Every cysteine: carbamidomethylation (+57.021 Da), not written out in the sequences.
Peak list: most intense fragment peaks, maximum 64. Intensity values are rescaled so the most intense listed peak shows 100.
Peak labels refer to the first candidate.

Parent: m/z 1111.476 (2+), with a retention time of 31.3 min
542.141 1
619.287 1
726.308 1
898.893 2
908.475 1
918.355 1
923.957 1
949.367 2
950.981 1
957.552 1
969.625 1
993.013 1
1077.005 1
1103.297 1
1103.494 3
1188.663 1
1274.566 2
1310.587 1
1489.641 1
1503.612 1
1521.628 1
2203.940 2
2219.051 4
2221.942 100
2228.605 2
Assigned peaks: 949.367: b8 | 1489.641: y13 | 1503.612: b14-H2O | 1521.628: b14 | 2221.942: precursor
Candidate: M(ox)LDELDTDGSGEIEYDEFK, probability 0.60
Measured neutral mass: 2220.937 Da

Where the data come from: This one is from Phytophthora nicotianae. For digestion, trypsin was used. Note that the instrument was timsTOF Pro.